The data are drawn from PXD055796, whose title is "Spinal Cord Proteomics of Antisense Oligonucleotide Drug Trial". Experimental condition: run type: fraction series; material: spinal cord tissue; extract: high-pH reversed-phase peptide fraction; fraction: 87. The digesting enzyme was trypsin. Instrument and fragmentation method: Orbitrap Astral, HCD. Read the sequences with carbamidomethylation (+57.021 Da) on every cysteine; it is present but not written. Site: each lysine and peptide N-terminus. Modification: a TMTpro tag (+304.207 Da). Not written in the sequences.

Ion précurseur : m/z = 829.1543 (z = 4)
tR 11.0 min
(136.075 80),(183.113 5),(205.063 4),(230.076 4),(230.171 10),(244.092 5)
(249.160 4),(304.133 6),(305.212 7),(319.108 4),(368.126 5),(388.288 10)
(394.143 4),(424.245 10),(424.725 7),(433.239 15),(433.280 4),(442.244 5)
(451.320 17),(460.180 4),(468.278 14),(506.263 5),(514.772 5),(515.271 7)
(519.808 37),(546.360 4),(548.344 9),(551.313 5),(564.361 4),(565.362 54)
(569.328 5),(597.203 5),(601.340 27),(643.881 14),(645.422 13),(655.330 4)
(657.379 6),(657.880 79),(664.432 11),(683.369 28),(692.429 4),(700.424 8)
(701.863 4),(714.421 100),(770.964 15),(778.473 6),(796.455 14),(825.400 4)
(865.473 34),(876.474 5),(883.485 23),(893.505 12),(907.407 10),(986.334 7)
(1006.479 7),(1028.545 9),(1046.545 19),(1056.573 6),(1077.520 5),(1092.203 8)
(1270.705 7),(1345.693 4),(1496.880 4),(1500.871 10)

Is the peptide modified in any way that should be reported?
Yes. On the peptide: oxidation on M14.

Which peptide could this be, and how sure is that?
YTNLSYIGEGAYGM[Oxidation]VCSAYDNVNK
Probability correct: 0.99

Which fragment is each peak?
y(1) at 451.320, y(2) at 565.362, y(3) at 664.432, y(4) at 778.473, y(5) at 893.505, y(6) at 1056.573, b(1) at 468.278, b(2) at 569.328, b(3) at 683.369, b(4) at 796.455, b(5) at 883.485, b(6) at 1046.545, b(9) at 1345.693, y(2)-NH3 at 548.344, y(5)-NH3 at 876.474, b(2)-H2O at 551.313, b(5)-H2O at 865.473, b(6)-H2O at 1028.545, GM[Oxidation] internal at 205.063, DN internal at 230.076, GEG internal at 244.092, GM[Oxidation]V internal at 304.133, CSA internal at 319.108, YGM[Oxidation] internal at 368.126, immonium Y at 136.075, tag ion at 305.212

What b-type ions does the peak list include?
b1, b2, b3, b4, b5, b6 and b9.

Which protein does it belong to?
Mitogen-activated protein kinase 1 (MAPK1, P28482), residues 25 to 48.